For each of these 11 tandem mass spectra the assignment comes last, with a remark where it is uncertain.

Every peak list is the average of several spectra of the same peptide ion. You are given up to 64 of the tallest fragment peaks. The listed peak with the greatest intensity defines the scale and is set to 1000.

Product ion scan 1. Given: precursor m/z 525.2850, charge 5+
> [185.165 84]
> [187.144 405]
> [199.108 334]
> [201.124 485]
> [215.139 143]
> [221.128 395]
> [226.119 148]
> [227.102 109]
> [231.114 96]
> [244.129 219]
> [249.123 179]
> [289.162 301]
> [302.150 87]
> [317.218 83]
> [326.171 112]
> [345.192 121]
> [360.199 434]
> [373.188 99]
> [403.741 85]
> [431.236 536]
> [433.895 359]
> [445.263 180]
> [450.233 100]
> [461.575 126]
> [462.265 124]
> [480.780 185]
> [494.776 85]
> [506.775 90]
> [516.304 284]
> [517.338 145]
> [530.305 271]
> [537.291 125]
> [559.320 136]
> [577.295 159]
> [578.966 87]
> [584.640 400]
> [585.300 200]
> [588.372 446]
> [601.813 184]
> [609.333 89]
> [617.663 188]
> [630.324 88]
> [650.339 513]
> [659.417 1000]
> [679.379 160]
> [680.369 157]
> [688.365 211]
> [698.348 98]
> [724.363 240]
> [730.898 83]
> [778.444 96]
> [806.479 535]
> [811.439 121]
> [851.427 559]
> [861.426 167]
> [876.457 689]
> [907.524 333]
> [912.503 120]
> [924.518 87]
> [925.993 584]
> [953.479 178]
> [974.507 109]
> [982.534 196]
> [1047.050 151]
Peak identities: 289.162: y3, 360.199: y4, 431.236: y5, 530.305: y6, 450.233: b8²⁺, 506.775: b9²⁺, 876.457: b16²⁺, 584.640: b16³⁺, 925.993: b17²⁺, 617.663: b17³⁺, 982.534: b18²⁺, 1047.050: b19²⁺
Best candidate: KGEREEVAINSLRPGDVIEVAAGGR (very likely)

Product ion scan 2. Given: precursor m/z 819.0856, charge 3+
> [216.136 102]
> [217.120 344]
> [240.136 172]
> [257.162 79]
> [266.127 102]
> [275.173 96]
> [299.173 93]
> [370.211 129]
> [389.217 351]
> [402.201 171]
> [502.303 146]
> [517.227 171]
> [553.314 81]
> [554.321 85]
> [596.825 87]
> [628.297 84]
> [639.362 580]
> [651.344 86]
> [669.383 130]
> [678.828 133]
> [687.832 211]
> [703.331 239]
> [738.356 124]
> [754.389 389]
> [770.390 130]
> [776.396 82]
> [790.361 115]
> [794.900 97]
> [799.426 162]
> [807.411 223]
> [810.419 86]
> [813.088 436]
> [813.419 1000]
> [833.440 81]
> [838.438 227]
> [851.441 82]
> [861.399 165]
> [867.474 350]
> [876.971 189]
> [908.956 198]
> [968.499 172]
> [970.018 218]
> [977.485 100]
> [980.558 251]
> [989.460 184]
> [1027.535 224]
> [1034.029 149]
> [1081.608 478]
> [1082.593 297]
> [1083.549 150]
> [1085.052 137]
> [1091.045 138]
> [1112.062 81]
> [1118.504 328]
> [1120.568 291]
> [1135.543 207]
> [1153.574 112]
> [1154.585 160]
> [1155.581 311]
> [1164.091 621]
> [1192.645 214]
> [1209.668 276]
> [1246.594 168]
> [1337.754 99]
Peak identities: 275.173: y2, 389.217: y3, 502.303: y4, 639.362: y5, 754.389: y6, 867.474: y7, 980.558: y8, 1081.608: y9, 1209.668: y10, 1337.754: y11, 669.383: y11²⁺, 876.971: y15²⁺, 970.018: y17²⁺, 1027.535: y18²⁺, 1085.052: y19²⁺, 1120.568: y20²⁺, 1164.091: y21²⁺, 776.396: y21³⁺, 216.136: b2, 402.201: b4, 517.227: b5, 703.331: b7, 790.361: b8, 861.399: b9, 989.460: b10, 1118.504: b11, 1246.594: b12, 687.832: b13²⁺, 738.356: b14²⁺, 794.900: b15²⁺, 851.441: b16²⁺, 908.956: b17²⁺, 977.485: b18²⁺, 1034.029: b19²⁺, 1091.045: b20²⁺, 257.162: y2-H2O, 1192.645: y10-NH3, 596.825: y10-NH3²⁺, 1112.062: y20-NH3²⁺, 1155.581: y21-NH3²⁺, 678.828: b13-H2O²⁺, 813.088: precursor-H2O³⁺, 813.419: precursor-NH3³⁺, 1082.593: y9 isotope
Best candidate: KSADDSVSAQEKQTLIDHLNQK (near certain)

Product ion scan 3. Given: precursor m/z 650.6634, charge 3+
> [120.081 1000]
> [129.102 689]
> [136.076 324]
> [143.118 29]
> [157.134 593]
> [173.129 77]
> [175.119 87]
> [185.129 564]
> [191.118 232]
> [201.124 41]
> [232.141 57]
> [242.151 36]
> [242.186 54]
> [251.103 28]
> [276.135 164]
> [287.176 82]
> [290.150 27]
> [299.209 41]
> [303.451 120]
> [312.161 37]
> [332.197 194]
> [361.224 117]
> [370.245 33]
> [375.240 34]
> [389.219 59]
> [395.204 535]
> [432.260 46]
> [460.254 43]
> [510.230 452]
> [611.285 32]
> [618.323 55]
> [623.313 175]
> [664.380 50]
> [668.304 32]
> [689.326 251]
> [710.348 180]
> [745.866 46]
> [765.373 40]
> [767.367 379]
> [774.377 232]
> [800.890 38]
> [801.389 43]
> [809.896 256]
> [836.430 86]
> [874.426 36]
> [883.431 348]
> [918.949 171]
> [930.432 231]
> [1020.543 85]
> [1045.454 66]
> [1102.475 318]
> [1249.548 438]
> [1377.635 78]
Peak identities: 175.119: y1, 232.141: y2, 395.204: y3, 510.230: y4, 623.313: y5, 312.161: y5²⁺, 710.348: y6, 767.367: y7, 930.432: y8, 1045.454: y9, 1102.475: y10, 1249.548: y11, 1377.635: y12, 689.326: y12²⁺, 745.866: y13²⁺, 774.377: y14²⁺, 809.896: y15²⁺, 883.431: y16²⁺, 918.949: y17²⁺, 185.129: b2, 332.197: b3, 460.254: b5, 1020.543: b10, 765.373: y14-H2O²⁺, 800.890: y15-H2O²⁺, 801.389: y15-NH3²⁺, 874.426: y16-H2O²⁺, 157.134: a2, 432.260: a5, 173.129: internal-SI-CO, 201.124: internal-SI, 242.151: internal-AGL, 242.186: internal-LK, 276.135: internal-FAG, 290.150: internal-AFA, 299.209: internal-GLK, 370.245: internal-AGLK, 389.219: internal-FAGL, 120.081: immonium F, 136.076: immonium Y
Best candidate: LAFAGLKFGDYGSIDYGR (near certain)

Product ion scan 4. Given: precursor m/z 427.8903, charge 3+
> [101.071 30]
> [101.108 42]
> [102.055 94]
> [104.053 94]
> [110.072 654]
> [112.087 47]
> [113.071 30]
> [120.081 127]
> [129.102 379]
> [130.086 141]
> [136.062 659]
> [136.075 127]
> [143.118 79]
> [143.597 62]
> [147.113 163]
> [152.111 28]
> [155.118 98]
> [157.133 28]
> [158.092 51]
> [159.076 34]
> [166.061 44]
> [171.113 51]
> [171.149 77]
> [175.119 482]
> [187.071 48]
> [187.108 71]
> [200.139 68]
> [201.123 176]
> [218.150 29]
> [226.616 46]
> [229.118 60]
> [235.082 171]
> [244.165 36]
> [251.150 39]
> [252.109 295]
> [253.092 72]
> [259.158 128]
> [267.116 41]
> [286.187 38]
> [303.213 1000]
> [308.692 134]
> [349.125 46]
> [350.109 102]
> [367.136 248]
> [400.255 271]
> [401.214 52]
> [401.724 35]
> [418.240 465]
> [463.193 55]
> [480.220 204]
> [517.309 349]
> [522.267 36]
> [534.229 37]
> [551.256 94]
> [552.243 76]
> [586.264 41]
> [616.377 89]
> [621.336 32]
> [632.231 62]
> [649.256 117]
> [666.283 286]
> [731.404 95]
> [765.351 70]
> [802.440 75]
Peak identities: 175.119: y1, 517.309: y5, 259.158: y5²⁺, 616.377: y6, 308.692: y6²⁺, 731.404: y7, 802.440: y8, 401.724: y8²⁺, 480.220: b4, 551.256: b5, 666.283: b6, 765.351: b7, 158.092: y1-NH3, 463.193: b4-NH3, 534.229: b5-NH3, 649.256: b6-NH3, 101.108: a1, 112.087: immonium R-NH3
Best candidate: KT(ph)IGADVISAAR (very likely)

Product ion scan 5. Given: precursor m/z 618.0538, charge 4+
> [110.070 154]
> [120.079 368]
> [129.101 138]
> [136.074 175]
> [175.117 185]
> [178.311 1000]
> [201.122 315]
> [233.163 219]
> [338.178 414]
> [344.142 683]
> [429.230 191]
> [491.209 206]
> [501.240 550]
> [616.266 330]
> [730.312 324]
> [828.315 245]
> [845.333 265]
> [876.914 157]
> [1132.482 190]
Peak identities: 175.117: y1, 338.178: y2, 501.240: y3, 616.266: y4, 730.312: y5, 845.333: y6, 1132.482: y9, 876.914: y15²⁺, 344.142: b3, 828.315: y6-NH3, 201.122: a2, 491.209: internal-DDLF, 110.070: immonium H, 120.079: immonium F, 136.074: immonium Y
Best candidate: LDDLFIDGLVHVSSLDNDYYR (very likely)

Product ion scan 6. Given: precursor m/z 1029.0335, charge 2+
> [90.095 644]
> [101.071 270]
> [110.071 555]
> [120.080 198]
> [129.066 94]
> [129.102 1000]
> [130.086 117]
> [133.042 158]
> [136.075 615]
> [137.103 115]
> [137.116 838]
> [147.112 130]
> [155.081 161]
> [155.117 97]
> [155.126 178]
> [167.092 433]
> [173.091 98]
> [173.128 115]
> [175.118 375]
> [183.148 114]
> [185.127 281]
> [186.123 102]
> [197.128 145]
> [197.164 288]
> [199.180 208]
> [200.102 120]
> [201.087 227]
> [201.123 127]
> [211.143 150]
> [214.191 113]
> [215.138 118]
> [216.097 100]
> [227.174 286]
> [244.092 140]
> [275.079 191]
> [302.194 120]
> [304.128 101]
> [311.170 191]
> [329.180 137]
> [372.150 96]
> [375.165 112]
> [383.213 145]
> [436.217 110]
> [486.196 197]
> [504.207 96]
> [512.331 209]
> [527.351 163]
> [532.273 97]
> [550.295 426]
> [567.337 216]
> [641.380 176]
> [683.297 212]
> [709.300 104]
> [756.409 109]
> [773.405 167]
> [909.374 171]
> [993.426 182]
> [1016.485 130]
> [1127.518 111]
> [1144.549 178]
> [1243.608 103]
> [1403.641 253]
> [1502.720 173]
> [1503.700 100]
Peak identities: 175.118: y1, 383.213: y3, 773.405: y6, 1016.485: y8, 1144.549: y9, 1243.608: y10, 1403.641: y11, 1502.720: y12, 1127.518: y9-NH3, 214.191: a2, 372.150: internal-QNE, 101.071: immonium Q, 110.071: immonium H, 133.042: immonium C(cam), 136.075: immonium Y, 1503.700: y12 isotope
Best candidate: KIAEIVC(cam)VQNEYNIAHR (near certain)

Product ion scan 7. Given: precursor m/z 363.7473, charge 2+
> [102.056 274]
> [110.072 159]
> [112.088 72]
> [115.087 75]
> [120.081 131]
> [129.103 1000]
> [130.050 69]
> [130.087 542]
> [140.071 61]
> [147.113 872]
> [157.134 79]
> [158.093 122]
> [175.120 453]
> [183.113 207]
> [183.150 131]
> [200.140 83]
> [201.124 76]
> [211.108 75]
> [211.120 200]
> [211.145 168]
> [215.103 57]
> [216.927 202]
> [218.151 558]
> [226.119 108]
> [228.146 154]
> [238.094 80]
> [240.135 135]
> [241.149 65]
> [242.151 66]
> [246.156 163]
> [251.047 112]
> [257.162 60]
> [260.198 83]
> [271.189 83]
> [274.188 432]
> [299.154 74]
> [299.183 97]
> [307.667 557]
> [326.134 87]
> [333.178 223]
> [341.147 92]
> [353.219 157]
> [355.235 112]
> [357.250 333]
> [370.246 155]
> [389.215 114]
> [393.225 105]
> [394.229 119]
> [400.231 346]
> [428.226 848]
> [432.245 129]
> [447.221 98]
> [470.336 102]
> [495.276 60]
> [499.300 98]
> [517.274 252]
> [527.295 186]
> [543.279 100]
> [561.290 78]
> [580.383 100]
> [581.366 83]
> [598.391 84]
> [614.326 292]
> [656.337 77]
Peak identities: 147.113: y1, 260.198: y2, 357.250: y3, 242.151: b3, 370.246: b4, 580.383: b6, 129.103: y1-H2O, 130.087: y1-NH3, 353.219: b4-NH3, 157.134: a2, 355.235: precursor-NH3²⁺, 257.162: internal-AGK
Best candidate: LAGKPIK (near certain)

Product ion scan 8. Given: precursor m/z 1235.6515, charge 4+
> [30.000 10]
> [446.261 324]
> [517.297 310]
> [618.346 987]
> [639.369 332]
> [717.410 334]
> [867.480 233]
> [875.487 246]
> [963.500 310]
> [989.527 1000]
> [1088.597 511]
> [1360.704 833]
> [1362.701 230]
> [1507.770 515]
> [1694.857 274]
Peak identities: 446.261: y4, 517.297: y5, 618.346: y6, 717.410: y7, 875.487: y9, 989.527: y10, 1088.597: y11, 1360.704: y14, 1507.770: y15, 639.369: b6, 867.480: b8
Best candidate: LDPVTLEVTKAIHNDLKPFGATINNTTQTLWFGNTVNSAVTAIDAK (toss-up)

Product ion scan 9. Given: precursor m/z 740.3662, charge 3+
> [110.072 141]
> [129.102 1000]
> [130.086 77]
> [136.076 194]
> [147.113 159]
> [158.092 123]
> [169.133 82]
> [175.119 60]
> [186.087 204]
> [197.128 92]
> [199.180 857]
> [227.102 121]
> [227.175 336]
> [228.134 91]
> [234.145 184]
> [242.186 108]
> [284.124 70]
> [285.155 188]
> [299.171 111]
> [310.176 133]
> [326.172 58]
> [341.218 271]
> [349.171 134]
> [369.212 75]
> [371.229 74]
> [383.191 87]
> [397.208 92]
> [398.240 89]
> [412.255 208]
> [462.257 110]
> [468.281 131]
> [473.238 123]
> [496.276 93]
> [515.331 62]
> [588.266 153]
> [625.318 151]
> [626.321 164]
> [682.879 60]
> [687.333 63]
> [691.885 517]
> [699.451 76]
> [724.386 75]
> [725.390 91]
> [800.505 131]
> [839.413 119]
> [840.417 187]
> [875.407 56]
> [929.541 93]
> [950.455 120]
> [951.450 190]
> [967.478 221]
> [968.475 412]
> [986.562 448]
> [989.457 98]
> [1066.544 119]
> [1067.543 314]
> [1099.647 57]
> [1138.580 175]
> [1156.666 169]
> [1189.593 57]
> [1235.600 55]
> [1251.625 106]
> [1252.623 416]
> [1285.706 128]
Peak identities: 147.113: y1, 310.176: y2, 473.238: y3, 588.266: y4, 687.333: y5, 1189.593: y9, 875.407: y13²⁺, 989.457: y15²⁺, 242.186: b2, 371.229: b3, 129.102: y1-H2O, 130.086: y1-NH3, 110.072: immonium H, 136.076: immonium Y
Best candidate: LKEVMEYHNFQLVN(deam)YYK (very likely)

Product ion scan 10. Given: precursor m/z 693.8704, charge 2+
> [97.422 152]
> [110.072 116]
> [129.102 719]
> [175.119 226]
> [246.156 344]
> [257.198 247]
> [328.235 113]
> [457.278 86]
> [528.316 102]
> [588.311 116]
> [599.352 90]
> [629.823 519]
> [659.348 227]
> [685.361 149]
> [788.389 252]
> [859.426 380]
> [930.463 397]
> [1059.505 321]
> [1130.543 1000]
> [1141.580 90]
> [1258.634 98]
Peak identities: 175.119: y1, 246.156: y2, 588.311: y6, 659.348: y7, 788.389: y8, 859.426: y9, 930.463: y10, 1059.505: y11, 1130.543: y12, 1258.634: y13, 629.823: y13²⁺, 257.198: b2, 328.235: b3, 457.278: b4, 528.316: b5, 599.352: b6, 1141.580: b12, 685.361: precursor-NH3²⁺
Best candidate: KKAEAAEAAAAEAR (near certain)

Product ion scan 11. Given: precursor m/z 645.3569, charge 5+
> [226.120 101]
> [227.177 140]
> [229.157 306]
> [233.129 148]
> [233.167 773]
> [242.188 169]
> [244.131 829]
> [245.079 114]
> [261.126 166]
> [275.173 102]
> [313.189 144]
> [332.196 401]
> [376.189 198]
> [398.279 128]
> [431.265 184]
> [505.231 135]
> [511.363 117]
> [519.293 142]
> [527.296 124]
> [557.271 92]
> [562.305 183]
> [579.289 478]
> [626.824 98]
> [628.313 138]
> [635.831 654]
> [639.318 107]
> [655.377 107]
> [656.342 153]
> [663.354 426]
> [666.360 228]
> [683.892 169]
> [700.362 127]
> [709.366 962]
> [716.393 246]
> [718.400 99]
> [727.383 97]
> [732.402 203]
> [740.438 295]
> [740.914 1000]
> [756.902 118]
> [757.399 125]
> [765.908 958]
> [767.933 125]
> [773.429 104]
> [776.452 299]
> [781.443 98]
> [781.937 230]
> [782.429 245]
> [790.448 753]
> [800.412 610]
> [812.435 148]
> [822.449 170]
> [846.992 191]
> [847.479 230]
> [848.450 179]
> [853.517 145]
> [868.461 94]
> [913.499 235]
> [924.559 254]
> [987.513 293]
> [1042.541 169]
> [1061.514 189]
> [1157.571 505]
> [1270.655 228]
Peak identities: 275.173: y3, 332.196: y4, 431.265: y5, 562.305: y6, 663.354: y7, 800.412: y8, 913.499: y9, 1042.541: y10, 1157.571: y11, 579.289: y11²⁺, 1270.655: y12, 635.831: y12²⁺, 709.366: y13²⁺, 765.908: y14²⁺, 822.449: y15²⁺, 242.188: b2, 398.279: b4, 511.363: b5, 740.438: b7, 853.517: b8, 924.559: b9, 655.377: b12²⁺, 683.892: b13²⁺, 740.914: b14²⁺, 790.448: b15²⁺, 527.296: b15³⁺, 846.992: b16²⁺, 626.824: y12-H2O²⁺, 700.362: y13-H2O²⁺, 756.902: y14-H2O²⁺, 757.399: y14-NH3²⁺, 732.402: b14-NH3²⁺, 781.443: b15-H2O²⁺, 781.937: b15-NH3²⁺, 227.177: internal-IL, 245.079: internal-DE, 376.189: internal-FID, 505.231: internal-FIDE, 782.429: b15-NH3²⁺ isotope, 847.479: b16²⁺ isotope
Best candidate: LKGVLNDLAKQEGNVILFIDELHTMVGAGK (near certain)

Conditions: Species sampled: Escherichia coli. Tandem mass spectra were obtained by HCD.